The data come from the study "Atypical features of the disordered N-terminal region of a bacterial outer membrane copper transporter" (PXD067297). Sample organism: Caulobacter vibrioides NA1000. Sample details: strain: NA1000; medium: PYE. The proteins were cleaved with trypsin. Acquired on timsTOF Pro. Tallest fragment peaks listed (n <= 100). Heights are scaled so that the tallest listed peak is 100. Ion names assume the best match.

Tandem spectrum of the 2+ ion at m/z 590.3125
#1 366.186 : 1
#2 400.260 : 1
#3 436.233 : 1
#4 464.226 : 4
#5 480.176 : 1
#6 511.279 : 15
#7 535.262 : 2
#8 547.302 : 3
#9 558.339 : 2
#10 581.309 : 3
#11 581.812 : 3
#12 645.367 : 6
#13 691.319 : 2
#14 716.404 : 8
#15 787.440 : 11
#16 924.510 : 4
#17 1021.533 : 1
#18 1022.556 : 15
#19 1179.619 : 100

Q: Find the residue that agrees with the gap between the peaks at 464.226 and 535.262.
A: Spacing 71.036 -> alanine (A), residue mass 71.037.

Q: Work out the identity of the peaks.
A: 558.339 -> y5; 645.367 -> y6; 716.404 -> y7; 787.440 -> y8; 511.279 -> y10(2+); 464.226 -> b5; 535.262 -> b6; 691.319 -> b8-H2O; 436.233 -> a5; 581.309 -> precursor-H2O(2+); 1179.619 -> precursor; 581.812 -> precursor-H2O(2+) M+1

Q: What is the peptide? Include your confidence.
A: SAPHAASSAPKR (99%)

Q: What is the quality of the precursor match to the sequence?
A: The error is -4.4 ppm, given a calculated m/z of 590.3151.